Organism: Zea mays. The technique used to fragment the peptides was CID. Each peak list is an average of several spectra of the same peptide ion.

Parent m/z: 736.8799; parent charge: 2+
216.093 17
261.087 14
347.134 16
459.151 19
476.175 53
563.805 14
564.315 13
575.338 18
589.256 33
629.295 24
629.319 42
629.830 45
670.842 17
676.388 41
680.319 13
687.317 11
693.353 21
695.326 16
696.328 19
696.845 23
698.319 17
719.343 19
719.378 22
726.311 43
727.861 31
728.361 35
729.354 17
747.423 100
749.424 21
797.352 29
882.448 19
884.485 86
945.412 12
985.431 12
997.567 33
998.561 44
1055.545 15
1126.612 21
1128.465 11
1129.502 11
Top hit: SQMEIHATSLISR
Match confidence: 99%
Mods: none
Molecular formula: C61H105N19O21S
Monoisotopic mass: 1471.7453 Da
Order taken from the database: L10-R13
Peak annotations:
ion	m/z
y5	575.338
y6	676.388
y7	747.423
y8	884.485
y9	997.567
y10	1126.612
y10++	563.805
y11++	629.319
y12++	693.353
b2	216.093
b3	347.134
b4	476.175
b5	589.256
b6	726.311
b7	797.352
b9	985.431
b4-NH3	459.151
a6	698.319
prec-H2O++	727.861
prec-NH3++	728.361
int. ME	261.087
y10++ 13C	564.315
y11++ 13C	629.830